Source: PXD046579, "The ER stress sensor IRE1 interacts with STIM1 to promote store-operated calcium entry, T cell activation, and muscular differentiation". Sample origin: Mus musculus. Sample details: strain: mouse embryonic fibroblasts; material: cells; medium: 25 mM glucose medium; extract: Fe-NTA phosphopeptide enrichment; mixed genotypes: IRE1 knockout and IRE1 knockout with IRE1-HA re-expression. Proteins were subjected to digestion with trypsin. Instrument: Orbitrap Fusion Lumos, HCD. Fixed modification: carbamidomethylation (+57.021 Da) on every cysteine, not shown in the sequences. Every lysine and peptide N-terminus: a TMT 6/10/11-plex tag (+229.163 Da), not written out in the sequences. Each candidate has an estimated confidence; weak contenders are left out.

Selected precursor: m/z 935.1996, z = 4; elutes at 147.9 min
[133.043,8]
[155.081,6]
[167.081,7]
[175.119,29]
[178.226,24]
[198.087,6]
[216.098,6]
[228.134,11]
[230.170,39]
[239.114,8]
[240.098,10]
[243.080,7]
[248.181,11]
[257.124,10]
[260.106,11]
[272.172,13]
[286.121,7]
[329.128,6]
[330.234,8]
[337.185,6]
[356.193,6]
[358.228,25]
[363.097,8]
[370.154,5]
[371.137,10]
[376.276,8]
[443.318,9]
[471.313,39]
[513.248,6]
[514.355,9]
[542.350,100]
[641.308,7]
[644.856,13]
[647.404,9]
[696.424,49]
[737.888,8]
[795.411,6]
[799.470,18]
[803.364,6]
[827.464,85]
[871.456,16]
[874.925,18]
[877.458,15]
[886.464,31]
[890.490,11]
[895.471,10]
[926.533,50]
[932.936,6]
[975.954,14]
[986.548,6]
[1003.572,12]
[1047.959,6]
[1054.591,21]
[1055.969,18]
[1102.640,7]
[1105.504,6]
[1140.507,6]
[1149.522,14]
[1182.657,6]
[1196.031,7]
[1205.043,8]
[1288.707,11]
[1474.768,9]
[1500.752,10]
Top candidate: QLAPGMVQQMQSVCSDCNGEGEVINEKDR
Assignment confidence: high
Alternatives: none
Matched intensity: 74%; Bonds covered: 19 of 28; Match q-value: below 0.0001; Protein: DnaJ homolog subfamily A member 2 (Dnaja2, Q9QYJ0); Protein's organism: Mus musculus
Labelled peaks: {"imm C(cam)": 133.043, "internal-PG": 155.081, "y1": 175.119, "internal-QS-H2O": 198.087, "internal-QS": 216.098, "internal-VQ": 228.134, "intact tag": 230.170, "internal-QQ": 257.124, "internal-QM": 260.106, "internal-PGM": 286.121, "a1": 330.234, "internal-VQQ": 356.193, "b1": 358.228, "internal-CSD": 363.097, "a2": 443.318, "b2": 471.313, "internal-PGMVQ": 513.248, "a3": 514.355, "b3": 542.350, "internal-PGMVQQ": 641.308, "y9 2+": 644.856, "y3": 647.404, "b5": 696.424, "y11 2+": 737.888, "a6": 799.470, "b6": 827.464, "y13 2+": 874.925, "y5": 890.490, "b7": 926.533, "y15 2+": 975.954, "y6-NH3": 986.548, "y6": 1003.572, "b8": 1054.591, "y16 2+": 1055.969, "y7": 1102.640, "y17 2+": 1105.504, "y18-NH3 2+": 1140.507, "b9": 1182.657, "y9": 1288.707, "y11": 1474.768}